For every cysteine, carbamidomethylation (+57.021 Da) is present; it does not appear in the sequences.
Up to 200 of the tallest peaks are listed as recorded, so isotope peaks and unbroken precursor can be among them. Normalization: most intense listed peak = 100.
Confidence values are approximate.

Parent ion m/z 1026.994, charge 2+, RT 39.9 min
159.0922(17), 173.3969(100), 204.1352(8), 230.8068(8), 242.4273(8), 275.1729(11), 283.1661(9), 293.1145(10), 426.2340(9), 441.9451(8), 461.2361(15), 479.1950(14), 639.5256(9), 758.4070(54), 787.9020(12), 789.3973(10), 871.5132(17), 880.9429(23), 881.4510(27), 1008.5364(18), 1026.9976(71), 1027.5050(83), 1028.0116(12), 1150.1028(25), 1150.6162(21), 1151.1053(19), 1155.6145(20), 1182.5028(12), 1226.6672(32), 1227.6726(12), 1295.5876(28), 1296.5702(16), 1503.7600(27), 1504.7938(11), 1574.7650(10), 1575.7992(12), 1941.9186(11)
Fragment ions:
204.1352 y2 +GK
275.1729 y3 +A
461.2361 y5 +AD
758.4070 y8 +PTV
1008.5364 y10 +HL
1155.6145 y11 +F
1226.6672 y12 +A
1503.7600 y15 +GGY
787.9020 y16(2+) +A
880.9429 y17(2+) +W
293.1145 b2 +YE
479.1950 b3 +W
1182.5028 b10
1295.5876 b11 +L
1574.7650 b14-H2O
1026.9976 precursor(2+)
159.0922 imm(W)
881.4510 y17(2+)+i
1027.5050 precursor(2+)+i
1028.0116 precursor(2+)+2i
1227.6726 y12+i
Rank 1: YEWAGGYAFHLPTVADAGK (confidence 0.99)
Mods: none
Bond coverage: 11 of 18
Protein match: Uncharacterized protein (FEAC_09450, A0A0D8FVC6)
Position in protein: 651-669
Neutral mass: 2051.973 Da
Specificity: one end was not made by the enzyme

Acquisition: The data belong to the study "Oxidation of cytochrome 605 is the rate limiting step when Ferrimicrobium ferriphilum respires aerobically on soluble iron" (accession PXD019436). The sample was sourced from Ferrimicrobium acidiphilum DSM 19497. Sample details: run type: fraction series; strain: DSM 19497; material: cells; fraction: basic reverse phase fraction 03. Enzyme: trypsin. How were the spectra acquired? On Orbitrap Fusion, using HCD.